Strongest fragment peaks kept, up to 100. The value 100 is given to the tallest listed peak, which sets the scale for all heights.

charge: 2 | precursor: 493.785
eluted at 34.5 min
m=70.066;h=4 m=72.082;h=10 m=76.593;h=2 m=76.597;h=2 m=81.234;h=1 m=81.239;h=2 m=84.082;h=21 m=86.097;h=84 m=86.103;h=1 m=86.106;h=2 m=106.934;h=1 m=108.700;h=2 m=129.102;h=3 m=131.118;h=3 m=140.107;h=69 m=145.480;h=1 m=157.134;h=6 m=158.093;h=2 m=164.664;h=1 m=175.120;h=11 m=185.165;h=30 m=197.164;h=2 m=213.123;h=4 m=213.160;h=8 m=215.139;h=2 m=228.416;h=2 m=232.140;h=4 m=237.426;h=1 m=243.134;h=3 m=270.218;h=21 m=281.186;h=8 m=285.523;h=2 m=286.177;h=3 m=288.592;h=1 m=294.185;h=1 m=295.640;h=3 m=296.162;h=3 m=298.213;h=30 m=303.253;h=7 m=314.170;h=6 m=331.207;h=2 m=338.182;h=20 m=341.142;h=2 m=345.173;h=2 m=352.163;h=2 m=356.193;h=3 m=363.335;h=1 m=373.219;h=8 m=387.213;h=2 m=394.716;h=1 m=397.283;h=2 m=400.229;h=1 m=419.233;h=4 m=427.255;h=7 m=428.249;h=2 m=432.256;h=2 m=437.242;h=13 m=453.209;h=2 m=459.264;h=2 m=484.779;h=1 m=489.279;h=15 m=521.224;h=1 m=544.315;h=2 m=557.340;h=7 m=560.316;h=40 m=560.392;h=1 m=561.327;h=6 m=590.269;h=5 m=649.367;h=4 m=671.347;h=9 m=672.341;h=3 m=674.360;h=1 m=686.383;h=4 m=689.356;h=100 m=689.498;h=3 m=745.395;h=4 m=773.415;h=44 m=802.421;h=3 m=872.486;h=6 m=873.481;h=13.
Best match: LK[Propionyl]EAGTVGR 90%
Chemical formula: C42H75N13O14; Calculated mass: 985.5556 Da; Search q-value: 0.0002
Annotated peaks: 72.08 is immonium V, 86.10 is immonium L/I, 158.09 is y1-NH3, 175.12 is y1, 232.14 is y2, 270.22 is a2, 281.19 is b2-NH3, 286.18 is int K[Propionyl]E-CO, 296.16 is int K[Propionyl]E-H2O, 298.21 is b2, 314.17 is int K[Propionyl]E, 331.21 is y3, 427.26 is b3, 432.26 is y4, 437.24 is y8^2+, 484.78 is parent-H2O^2+, 489.28 is y5, 560.32 is y6, 671.35 is y7-H2O, 672.34 is y7-NH3, 689.36 is y7, 873.48 is y8

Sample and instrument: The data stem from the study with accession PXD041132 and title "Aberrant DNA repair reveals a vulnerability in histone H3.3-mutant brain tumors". Origin (species): Homo sapiens. The digest was prepared with trypsin. Fragmentation: HCD; instrument: Q Exactive HF.